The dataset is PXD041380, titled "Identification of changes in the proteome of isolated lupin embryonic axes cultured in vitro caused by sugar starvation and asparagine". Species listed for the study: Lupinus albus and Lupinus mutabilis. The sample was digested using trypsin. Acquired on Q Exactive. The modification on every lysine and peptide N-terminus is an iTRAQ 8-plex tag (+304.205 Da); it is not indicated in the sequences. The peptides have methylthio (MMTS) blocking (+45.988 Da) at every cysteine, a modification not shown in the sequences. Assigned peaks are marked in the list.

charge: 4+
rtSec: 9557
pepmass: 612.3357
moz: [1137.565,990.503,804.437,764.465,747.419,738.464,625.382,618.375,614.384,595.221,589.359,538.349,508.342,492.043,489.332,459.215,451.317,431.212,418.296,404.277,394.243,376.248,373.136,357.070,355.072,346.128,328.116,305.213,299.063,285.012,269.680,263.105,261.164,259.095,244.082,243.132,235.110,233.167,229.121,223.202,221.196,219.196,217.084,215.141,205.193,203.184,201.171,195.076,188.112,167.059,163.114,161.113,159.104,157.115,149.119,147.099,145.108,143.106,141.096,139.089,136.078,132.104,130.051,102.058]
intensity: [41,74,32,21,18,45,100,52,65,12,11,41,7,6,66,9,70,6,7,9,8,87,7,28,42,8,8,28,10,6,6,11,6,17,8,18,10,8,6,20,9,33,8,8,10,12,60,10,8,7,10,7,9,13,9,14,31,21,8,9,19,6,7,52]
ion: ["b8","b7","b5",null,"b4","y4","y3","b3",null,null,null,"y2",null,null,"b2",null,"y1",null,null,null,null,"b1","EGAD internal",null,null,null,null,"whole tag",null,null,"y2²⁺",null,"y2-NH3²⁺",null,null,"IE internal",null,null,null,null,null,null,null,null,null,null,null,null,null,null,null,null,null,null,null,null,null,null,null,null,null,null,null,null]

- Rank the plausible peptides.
  1. AIEEGADFIETDILSSK, probability 99%

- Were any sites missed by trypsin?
  No missed sites.

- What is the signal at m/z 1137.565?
  The annotation at m/z 1137.565 is b8, which stands for the first 8 residues (AIEEGADF), charge 1+.

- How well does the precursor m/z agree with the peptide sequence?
  Calculated m/z 612.3348 implies an error of +1.5 ppm.